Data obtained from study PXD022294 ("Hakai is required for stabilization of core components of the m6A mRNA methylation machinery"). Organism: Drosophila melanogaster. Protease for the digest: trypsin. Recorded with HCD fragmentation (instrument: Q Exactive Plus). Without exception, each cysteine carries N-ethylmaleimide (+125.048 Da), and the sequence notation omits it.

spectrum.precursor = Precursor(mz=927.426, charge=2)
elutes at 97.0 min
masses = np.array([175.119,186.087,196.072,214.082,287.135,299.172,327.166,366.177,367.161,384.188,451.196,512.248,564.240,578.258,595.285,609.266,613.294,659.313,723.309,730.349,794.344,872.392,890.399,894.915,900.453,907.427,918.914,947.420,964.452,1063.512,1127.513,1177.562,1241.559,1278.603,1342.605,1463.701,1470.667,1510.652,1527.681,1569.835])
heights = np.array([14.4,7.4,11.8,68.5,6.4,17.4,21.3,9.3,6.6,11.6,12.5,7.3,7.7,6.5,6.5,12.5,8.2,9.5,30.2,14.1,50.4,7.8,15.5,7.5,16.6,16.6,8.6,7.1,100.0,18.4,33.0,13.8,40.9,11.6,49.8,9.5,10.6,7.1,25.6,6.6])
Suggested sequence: [Acetyl]-GNIGQTNYGLANSAM[Oxidation]ER
How sure: 0.75
Precursor neutral mass: 1852.837 Da
Labelled peaks: 175.119 (y1 +R), 451.196 (y3 +M[Oxidation]E), 609.266 (y5 +SA), 723.309 (y6 +N), 794.344 (y7 +A), 907.427 (y8 +L), 964.452 (y9 +G), 1127.513 (y10 +Y), 1241.559 (y11 +N), 1342.605 (y12 +T), 1470.667 (y13 +Q), 1527.681 (y14 +G), 214.082 (b2 +[Acetyl]-GN), 327.166 (b3 +I), 384.188 (b4 +G), 512.248 (b5 +Q), 613.294 (b6 +T), 890.399 (b8 +NY), 947.420 (b9 +G), 287.135 (y2-17), 659.313 (y6-64), 730.349 (y7-64), 900.453 (y9-64), 1063.512 (y10-64), 1177.562 (y11-64), 1278.603 (y12-64), 1510.652 (y14-17), 196.072 (b2-18), 366.177 (b4-18), 367.161 (b4-17), 595.285 (b6-18), 872.392 (b8-18), 186.087 (a2), 299.172 (a3), 918.914 (parent-17^2+)